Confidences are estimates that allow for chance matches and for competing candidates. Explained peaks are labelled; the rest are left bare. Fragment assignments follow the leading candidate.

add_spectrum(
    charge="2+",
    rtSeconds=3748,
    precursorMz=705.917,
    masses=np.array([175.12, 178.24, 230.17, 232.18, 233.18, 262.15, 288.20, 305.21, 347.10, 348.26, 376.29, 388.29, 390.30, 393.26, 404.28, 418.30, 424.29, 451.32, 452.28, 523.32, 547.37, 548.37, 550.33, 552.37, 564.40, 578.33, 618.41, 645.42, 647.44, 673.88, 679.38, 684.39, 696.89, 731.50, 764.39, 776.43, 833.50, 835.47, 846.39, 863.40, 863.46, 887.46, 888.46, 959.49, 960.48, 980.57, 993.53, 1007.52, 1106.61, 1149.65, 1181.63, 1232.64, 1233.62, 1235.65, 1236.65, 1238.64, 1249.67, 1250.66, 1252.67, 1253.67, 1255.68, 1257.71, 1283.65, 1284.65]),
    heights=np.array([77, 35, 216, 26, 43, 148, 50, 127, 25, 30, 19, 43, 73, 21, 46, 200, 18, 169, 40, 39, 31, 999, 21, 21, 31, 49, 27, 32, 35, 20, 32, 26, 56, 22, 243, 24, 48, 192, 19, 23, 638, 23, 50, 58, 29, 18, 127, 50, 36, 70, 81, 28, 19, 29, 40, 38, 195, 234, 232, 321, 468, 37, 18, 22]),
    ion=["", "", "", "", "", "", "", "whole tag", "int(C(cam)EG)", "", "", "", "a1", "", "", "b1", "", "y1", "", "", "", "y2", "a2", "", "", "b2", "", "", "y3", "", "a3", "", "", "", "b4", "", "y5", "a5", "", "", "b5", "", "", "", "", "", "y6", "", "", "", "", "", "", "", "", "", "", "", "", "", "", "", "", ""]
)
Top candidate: (tmtpro)-LC(cam)EGVPK(tmtpro)
Confidence in the match: 0.90
Chemical formula: C50[13C]14H109N11[15N]4O17S; Calculated monoisotopic mass: 1409.8198 Da; Matched intensity: 48%; Measured neutral mass: 1409.819 Da

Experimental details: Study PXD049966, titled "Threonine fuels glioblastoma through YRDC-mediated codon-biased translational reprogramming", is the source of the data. Source species: Homo sapiens. Recorded for this sample: strain: GSC456; material: glioblastoma stem cells; health: glioblastoma; fraction: 04. Enzymatic digestion was performed using trypsin. Spectra from Orbitrap Fusion Lumos, fragmentation method HCD.